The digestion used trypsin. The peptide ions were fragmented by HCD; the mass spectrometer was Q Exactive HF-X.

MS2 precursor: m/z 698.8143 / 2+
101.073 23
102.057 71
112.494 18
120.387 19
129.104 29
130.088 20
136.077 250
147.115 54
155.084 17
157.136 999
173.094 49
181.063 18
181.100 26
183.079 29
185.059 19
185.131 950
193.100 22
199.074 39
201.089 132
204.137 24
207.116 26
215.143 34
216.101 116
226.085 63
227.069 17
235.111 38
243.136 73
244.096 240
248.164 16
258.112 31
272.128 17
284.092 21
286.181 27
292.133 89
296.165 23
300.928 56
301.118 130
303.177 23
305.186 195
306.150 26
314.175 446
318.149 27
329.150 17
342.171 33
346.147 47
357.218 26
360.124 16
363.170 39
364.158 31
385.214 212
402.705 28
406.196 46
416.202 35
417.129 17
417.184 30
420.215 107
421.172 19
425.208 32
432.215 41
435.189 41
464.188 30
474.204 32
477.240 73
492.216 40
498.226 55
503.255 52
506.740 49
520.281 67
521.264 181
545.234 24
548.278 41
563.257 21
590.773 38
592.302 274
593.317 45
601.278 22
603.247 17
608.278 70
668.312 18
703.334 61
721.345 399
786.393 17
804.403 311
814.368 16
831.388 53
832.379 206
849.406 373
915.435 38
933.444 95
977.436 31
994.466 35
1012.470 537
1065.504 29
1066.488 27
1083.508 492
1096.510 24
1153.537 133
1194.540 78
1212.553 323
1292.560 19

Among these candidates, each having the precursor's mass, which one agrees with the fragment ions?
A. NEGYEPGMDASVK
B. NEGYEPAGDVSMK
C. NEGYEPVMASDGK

Candidate C: NEGYEPVMASDGK.

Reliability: 99%
Fragment assignments:
102.06	imm E
129.10	y1-18
130.09	y1-17
136.08	imm Y
147.12	y1
204.14	y2
216.10	a2
226.09	b2-18
227.07	b2-17
244.10	b2
284.09	b3-17
301.12	b3
402.71	y8^2
406.20	y4
464.19	b4
477.24	y5
608.28	y6
786.39	y8-18
804.40	y8
915.44	y9-18
933.44	y9
1096.51	y10
1153.54	y11
Likely co-fragmented peptide: ALEAYQEATDGTK, charge 2, m/z 698.84; its peaks: b2 185.13, y2 248.16, y3 305.19, b3 314.18, b4 385.21, y4 420.22, y5 521.26, b5 548.28, y6 592.30, y7 721.35, y8 849.41, y9 1012.47, y10 1083.51, y11 1212.55